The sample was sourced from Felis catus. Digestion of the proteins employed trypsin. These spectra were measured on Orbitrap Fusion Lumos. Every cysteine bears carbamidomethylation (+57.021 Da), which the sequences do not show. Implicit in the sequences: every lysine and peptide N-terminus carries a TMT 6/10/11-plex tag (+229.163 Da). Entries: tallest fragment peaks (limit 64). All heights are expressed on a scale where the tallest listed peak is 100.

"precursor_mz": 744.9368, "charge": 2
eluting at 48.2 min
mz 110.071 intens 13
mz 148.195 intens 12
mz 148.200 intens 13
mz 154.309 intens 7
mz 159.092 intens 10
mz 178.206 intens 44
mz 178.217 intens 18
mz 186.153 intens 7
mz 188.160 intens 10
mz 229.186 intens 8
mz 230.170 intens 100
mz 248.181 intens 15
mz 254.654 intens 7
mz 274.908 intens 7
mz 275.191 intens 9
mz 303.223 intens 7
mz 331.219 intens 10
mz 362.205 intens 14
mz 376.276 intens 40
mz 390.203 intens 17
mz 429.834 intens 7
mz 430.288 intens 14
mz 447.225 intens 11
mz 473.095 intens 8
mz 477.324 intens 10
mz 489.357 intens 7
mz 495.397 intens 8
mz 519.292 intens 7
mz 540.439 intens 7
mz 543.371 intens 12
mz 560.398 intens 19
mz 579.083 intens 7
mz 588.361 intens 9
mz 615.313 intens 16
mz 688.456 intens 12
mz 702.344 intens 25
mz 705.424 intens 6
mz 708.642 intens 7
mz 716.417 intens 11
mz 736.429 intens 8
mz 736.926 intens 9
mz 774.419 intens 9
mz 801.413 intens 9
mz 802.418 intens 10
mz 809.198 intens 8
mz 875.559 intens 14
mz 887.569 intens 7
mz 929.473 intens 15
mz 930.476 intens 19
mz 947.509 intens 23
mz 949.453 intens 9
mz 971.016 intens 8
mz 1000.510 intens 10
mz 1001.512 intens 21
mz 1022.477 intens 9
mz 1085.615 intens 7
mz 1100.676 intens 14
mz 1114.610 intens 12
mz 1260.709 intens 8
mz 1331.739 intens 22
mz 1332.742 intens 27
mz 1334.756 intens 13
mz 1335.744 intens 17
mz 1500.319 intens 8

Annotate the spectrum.
376.276: y1+ +K | 489.357: y2+ +I | 560.398: y3+ +A | 688.456: y4+ +Q | 390.203: b1+ +C | 447.225: b2+ +G | 615.313: b4+ +PA | 702.344: b5+ +S | 801.413: b6+ +V | 929.473: b7+ +Q | 1000.510: b8+ +A | 543.371: y3-NH3+ | 362.205: a1+ | 736.429: parent-NH3++ | 230.170: cleaved tag | 736.926: parent-NH3++ 13C

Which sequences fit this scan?
CGPASVQAIK (99%)

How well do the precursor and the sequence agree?
The calculated m/z comes out at 744.9341, for an error of +3.7 ppm.

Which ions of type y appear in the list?
y1, y2, y3 and y4.

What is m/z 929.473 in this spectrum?
For m/z 929.473, the assignment is b7+: the first 7 residues (CGPASVQ), charge 1+.

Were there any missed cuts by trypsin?
Zero.